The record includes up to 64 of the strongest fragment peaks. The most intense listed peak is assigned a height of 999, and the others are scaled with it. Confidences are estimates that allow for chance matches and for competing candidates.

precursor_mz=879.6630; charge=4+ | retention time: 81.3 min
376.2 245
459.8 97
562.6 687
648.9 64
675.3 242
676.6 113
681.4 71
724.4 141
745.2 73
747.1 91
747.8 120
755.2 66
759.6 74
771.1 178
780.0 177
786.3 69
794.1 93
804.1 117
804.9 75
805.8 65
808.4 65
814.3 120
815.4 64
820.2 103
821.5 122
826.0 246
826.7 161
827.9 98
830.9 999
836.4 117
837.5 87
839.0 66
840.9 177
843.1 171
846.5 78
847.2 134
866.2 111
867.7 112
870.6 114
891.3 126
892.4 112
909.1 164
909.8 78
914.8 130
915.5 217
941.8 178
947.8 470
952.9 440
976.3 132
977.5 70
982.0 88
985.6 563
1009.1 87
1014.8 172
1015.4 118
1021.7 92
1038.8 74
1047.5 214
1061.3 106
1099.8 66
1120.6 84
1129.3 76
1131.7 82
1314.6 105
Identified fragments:
  376.2 y1
  675.3 y3
  891.3 y5
  459.8 b4^2+
  1021.7 b13^2+
  681.4 b13^3+
  724.4 b14^3+
  985.6 b21^3+
  648.9 b13-98^3+
  1120.6 b15-98^2+
  952.9 b21-98^3+
  977.5 a5
  562.6 y2 or b11-98^3+
  947.8 b20^3+ or b12-18^2+
ID: (tmt)-K(tmt)SEDSLLRNS(ph)DEEES(ph)ASESELWK(tmt) (very low) / (tmt)-K(tmt)SEDS(ph)LLRNSDEEES(ph)ASESELWK(tmt) (very low) / (tmt)-K(tmt)SEDS(ph)LLRNS(ph)DEEESASESELWK(tmt) (very low) / (tmt)-K(tmt)SEDSLLRNS(ph)DEEESAS(ph)ESELWK(tmt) (very low)
Positional isomers that this scan does not fully resolve.
Observed mass: 3514.623 Da

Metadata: Source organism: Homo sapiens. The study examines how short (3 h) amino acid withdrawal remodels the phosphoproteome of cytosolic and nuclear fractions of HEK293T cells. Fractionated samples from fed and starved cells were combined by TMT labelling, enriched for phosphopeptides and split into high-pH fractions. Nuclear/cytosolic fractionation; LysC/trypsin digestion, TMT labelling and pooling, Fe-NTA phosphopeptide enrichment, high-pH reversed-phase fractionation (6 fractions); nanoLC on Accucore150 C18, Orbitrap Fusion Lumos, SPS-MS3 TMT. Conditions of this sample: strain: HEK293T; material: cells; extract: phosphopeptide enrichment (Fe-NTA); fraction: 4. Digested with trypsin. Instrument: Orbitrap Fusion Lumos, CID. Fragment tolerance: 0.5 m/z.